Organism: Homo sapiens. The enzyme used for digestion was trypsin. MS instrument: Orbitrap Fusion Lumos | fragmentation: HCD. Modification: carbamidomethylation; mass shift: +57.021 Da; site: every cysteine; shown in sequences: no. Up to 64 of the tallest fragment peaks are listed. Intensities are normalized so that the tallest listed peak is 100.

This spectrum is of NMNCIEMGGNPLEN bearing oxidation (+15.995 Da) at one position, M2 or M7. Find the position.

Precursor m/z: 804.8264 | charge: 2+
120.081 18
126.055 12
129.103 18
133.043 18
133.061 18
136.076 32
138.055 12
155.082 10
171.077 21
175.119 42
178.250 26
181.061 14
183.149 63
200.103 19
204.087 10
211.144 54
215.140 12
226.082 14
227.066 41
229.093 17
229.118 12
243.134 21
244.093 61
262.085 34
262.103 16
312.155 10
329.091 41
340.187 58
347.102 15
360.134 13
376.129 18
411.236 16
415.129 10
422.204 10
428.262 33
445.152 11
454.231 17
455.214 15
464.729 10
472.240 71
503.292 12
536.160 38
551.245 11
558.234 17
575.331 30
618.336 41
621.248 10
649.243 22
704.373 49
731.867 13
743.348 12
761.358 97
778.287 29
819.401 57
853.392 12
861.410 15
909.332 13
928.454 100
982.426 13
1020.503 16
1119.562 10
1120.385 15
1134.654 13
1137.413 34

It sits on M2: NM(+15.99)NCIEMGGNPLEN. Modification at M2 explains b(2) at 262.085, b(4) at 536.160 and b(6) at 778.287; modification at M7 does not.

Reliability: 99%
Peak annotations: 133.043 is immonium C(cam) | 133.061 is y(1) | 229.093 is int(GGN) | 244.093 is y(2)-H2O | 262.085 is b(2) | 262.103 is y(2) | 340.187 is int(PLE) | 360.134 is int(MGGN) | 376.129 is b(3) | 454.231 is y(4)-H2O | 455.214 is y(4)-NH3 | 472.240 is y(4) | 536.160 is b(4) | 621.248 is a(5) | 649.243 is b(5) | 778.287 is b(6) | 909.332 is b(7) | 1120.385 is b(10)-NH3 | 1137.413 is b(10)